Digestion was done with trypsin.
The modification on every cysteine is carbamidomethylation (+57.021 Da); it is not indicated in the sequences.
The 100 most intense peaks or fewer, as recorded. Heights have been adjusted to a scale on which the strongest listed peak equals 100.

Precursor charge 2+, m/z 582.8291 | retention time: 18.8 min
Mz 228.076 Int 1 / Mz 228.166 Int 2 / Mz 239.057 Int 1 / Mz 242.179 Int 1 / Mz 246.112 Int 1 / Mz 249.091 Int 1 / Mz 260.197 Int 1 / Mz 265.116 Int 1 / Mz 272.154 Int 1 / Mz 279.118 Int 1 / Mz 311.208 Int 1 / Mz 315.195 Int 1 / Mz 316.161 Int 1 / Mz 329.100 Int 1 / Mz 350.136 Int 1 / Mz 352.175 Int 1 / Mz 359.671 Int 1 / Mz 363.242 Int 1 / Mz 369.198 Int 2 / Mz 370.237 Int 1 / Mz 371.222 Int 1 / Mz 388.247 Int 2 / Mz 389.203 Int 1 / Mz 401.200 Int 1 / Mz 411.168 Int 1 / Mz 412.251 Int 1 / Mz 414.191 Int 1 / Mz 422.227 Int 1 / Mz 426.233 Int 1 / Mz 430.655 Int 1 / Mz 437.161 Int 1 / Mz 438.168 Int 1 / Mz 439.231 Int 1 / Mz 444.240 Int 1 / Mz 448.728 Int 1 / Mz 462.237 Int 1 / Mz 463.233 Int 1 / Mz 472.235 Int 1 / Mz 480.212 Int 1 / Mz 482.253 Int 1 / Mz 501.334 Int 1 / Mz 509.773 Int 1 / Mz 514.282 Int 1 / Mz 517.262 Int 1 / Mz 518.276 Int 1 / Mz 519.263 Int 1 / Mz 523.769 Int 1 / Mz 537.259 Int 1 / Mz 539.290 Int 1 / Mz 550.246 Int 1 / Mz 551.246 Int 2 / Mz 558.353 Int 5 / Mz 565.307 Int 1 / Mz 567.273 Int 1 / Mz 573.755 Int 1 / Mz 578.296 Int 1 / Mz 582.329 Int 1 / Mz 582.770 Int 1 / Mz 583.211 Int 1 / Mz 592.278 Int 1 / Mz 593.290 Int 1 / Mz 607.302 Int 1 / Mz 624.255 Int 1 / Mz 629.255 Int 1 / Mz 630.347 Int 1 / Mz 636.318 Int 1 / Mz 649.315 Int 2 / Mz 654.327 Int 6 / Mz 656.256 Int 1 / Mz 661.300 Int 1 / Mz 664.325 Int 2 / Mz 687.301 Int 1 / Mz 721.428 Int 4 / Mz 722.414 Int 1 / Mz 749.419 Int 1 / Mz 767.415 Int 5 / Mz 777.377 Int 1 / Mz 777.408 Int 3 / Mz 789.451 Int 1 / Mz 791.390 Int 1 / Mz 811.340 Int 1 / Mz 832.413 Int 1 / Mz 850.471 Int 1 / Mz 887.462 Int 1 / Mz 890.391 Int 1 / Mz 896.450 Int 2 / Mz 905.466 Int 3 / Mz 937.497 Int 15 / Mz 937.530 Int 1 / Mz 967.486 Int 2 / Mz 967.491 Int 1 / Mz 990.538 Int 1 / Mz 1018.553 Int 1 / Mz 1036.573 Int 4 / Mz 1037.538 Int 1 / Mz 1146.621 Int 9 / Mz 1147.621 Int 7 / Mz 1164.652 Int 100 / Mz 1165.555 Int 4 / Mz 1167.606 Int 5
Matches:
1) KVSEYGLQLK, 99%
Molecular formula: C53H89N13O16 | Theoretical neutral mass: 1163.6550 Da | Cleavages seen: 9 of 9 | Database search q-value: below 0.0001 | Stretches of unproven order: none
Assigned peaks: 260.197 = y2; 388.247 = y3; 501.334 = y4; 558.353 = y5; 721.428 = y6; 850.471 = y7; 937.497 = y8; 1036.573 = y9; 228.166 = b2; 315.195 = b3; 444.240 = b4; 607.302 = b5; 664.325 = b6; 777.408 = b7; 389.203 = b7(2+); 905.466 = b8; 1018.553 = b9; 509.773 = b9(2+); 371.222 = y3-NH3; 426.233 = b4-H2O; 887.462 = b8-H2O; 749.419 = a7; 1164.652 = precursor; 412.251 = internal GLQL; 437.161 = internal SEYG